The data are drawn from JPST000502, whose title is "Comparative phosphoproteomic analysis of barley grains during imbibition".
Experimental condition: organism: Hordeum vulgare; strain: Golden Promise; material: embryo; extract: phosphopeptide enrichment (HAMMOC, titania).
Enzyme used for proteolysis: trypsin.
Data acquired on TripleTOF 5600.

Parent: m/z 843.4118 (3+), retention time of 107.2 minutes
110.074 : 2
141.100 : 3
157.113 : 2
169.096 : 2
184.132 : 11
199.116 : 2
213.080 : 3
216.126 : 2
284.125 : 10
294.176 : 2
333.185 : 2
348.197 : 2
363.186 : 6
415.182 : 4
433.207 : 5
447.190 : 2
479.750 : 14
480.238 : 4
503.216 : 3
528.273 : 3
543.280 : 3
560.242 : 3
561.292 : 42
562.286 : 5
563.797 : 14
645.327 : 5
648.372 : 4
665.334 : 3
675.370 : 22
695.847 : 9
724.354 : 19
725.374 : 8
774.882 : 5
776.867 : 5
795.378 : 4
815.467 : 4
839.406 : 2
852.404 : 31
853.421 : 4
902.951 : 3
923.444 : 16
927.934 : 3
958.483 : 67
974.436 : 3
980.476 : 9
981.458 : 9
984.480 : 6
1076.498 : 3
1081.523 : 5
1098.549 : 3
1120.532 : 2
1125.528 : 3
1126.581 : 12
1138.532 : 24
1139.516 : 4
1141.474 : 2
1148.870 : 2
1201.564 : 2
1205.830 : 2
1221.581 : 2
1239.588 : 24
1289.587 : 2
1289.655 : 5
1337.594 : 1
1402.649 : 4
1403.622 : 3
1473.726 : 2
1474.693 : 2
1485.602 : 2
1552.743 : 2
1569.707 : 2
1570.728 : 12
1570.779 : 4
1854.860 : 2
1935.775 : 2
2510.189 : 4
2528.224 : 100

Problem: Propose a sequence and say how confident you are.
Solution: HRPAAAAPADPAYTGTGAGAYPTTDK (99%)

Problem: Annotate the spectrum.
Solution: 363.186 (y_3) | 561.292 (y_5) | 724.354 (y_6) | 795.378 (y_7) | 852.404 (y_8) | 923.444 (y_9) | 980.476 (y_10) | 1081.523 (y_11) | 1138.532 (y_12) | 1239.588 (y_13) | 1402.649 (y_14) | 1570.728 (y_16) | 675.370 (b_7) | 958.483 (b_10) | 479.750 (b_10++) | 528.273 (b_11++) | 1126.581 (b_12) | 563.797 (b_12++) | 1289.655 (b_13) | 645.327 (b_13++) | 695.847 (b_14++) | 774.882 (b_16++) | 902.951 (b_20++) | 984.480 (b_21++) | 543.280 (y_5-H2O) | 1120.532 (y_12-H2O) | 1221.581 (y_13-H2O) | 1552.743 (y_16-H2O) | 776.867 (y_16-H2O++) | 1125.528 (b_24-NH3++) | 2528.224 (p) | 169.096 (int(PA)) | 284.125 (int(PAD)) | 415.182 (int(PTTD)) | 433.207 (int(PAYT)) | 447.190 (int(DPAY)) | 110.074 (H immonium)

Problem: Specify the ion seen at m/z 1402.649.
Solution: The peak at m/z 1402.649 comes from y_14, that is, the last 14 residues (YTGTGAGAYPTTDK), charge 1+.